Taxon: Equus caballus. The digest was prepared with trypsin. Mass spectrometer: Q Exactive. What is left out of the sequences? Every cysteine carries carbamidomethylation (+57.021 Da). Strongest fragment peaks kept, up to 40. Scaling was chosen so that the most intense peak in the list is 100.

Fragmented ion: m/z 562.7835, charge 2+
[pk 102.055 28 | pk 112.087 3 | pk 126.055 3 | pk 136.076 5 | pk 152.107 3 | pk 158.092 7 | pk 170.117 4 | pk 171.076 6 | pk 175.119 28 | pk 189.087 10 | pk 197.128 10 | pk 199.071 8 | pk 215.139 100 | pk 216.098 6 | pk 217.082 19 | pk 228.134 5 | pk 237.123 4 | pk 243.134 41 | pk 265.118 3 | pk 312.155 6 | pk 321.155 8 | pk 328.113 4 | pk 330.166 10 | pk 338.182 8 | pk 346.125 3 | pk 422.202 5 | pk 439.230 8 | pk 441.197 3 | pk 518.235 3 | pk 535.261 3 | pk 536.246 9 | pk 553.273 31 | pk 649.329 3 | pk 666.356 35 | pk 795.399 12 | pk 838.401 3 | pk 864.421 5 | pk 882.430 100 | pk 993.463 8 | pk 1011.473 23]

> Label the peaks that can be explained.
* 102.06 = E immonium
* 112.09 = R-NH3 immonium
* 136.08 = Y immonium
* 158.09 = y1-NH3
* 175.12 = y1
* 189.09 = int(ES-CO)
* 199.07 = int(ES-H2O)
* 215.14 = a2
* 216.10 = int(NT)
* 217.08 = int(ES)
* 228.13 = int(IN)
* 237.12 = int(TY-CO)
* 243.13 = b2
* 265.12 = int(TY)
* 312.16 = b3-H2O
* 321.16 = y2-NH3
* 328.11 = int(ESE-H2O)
* 330.17 = b3
* 338.18 = y2
* 346.13 = int(ESE)
* 422.20 = y3-NH3
* 439.23 = y3
* 441.20 = b4-H2O
* 535.26 = y4-H2O
* 536.25 = y4-NH3
* 553.27 = y4
* 649.33 = y5-NH3
* 666.36 = y5
* 795.40 = y6
* 864.42 = y7-H2O
* 882.43 = y7
* 993.46 = y8-H2O
* 1011.47 = y8

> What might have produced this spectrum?
LESEINTYR (99%)

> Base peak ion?
That peak, m/z 215.139, is a2: the first 2 residues (LE), charge 1+, minus CO.

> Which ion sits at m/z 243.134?
m/z 243.134 is identified as b2, representing the first 2 residues (LE), charge 1+.